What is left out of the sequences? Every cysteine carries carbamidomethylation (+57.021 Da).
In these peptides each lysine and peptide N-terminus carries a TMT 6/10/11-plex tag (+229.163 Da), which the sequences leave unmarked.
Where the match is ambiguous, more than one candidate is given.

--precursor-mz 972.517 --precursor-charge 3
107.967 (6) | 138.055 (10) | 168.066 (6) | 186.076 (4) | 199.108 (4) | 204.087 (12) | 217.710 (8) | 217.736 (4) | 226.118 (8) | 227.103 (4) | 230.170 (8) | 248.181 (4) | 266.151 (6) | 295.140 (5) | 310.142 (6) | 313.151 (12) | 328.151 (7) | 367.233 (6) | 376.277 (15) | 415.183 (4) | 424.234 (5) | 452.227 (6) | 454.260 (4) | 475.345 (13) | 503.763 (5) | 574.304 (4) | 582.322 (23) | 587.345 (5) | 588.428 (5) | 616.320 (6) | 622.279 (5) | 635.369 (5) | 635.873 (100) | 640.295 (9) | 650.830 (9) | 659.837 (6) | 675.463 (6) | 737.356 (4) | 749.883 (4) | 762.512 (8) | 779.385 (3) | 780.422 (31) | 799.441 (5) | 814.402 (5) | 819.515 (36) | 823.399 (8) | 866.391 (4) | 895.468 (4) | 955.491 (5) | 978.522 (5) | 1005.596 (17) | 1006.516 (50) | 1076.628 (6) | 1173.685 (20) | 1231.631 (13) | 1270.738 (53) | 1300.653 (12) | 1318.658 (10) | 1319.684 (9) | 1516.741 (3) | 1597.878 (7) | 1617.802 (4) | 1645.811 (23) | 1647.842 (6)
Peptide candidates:
1. HSQPTPEPQSPTEPPAWGSSIVK	99%
Modified residues: only the fixed ones
Intensity explained: 84%
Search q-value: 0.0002
Ion assignments: 199.108 (int. PT), 226.118 (int. QP), 227.103 (int. PE), 230.170 (cleaved tag), 266.151 (int. PPA), 295.140 (int. SQP-H2O), 310.142 (int. TPE-H2O), 313.151 (int. SQP), 328.151 (int. TPE), 367.233 (b1), 376.277 (y1), 415.183 (int. SPTE), 452.227 (int. PPAW), 454.260 (b2), 475.345 (y2), 503.763 (b7 2+), 582.322 (b3), 587.345 (y9 2+), 588.428 (y3), 616.320 (b9 2+), 635.873 (y10 2+), 640.295 (int. PQSPTE), 650.830 (b10-H2O 2+), 659.837 (b10 2+), 675.463 (y4), 749.883 (b12-H2O 2+), 780.422 (b5), 799.441 (y13 2+), 814.402 (b13-H2O 2+), 819.515 (y6), 823.399 (b13 2+), 978.522 (a7), 1005.596 (y7), 1006.516 (b7), 1076.628 (y8), 1173.685 (y9), 1231.631 (b9), 1270.738 (y10), 1300.653 (b10-H2O), 1318.658 (b10), 1516.741 (b12), 1597.878 (y13), 1617.802 (a13), 1645.811 (b13)

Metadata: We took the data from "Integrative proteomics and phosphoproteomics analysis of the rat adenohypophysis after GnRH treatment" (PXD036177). Source species: Rattus norvegicus. Experimental condition: material: adenohypophysis; multiplexed conditions: negative control and GnRH (gonadorelin) treated. Digestion enzyme: trypsin. Instrument: Q Exactive HF (fragmentation by HCD).